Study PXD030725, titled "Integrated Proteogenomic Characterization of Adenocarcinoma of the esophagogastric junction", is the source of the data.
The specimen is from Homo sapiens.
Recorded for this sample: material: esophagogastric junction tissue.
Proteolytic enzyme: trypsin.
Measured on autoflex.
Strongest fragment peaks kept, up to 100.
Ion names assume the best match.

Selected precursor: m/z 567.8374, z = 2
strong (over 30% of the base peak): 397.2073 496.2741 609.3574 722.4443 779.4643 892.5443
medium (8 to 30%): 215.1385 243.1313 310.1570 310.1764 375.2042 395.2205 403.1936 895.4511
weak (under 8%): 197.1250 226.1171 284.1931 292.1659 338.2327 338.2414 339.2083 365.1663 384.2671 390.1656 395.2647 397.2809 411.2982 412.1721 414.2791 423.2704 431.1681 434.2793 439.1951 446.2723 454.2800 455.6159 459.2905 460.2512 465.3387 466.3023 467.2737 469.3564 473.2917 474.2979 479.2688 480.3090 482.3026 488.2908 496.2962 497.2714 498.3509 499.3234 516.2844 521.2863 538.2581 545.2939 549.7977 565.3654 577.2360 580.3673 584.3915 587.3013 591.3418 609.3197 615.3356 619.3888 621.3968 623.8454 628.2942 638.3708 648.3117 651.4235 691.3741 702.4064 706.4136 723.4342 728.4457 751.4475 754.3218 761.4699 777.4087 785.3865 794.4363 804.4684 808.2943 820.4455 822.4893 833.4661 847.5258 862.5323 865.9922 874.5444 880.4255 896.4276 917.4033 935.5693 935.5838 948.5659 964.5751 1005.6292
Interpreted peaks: a2 at 215.14, b2 at 243.13, int. ILG at 284.19, y2-H2O at 292.17, y2 at 310.18, y3 at 397.21, int. ILGI at 397.28, y4 at 496.27, y5-H2O at 591.34, y5 at 609.36, b6-H2O at 621.40, y6 at 722.44, y7 at 779.46, y8-H2O at 874.54, y8 at 892.54, y9 at 1005.63
Top candidate: EILGIIVSYK (prob. 80%); else ELLGILVSYK (prob. 15%)
I/L variants: identical fragment masses.
Measured neutral mass: 1133.660 Da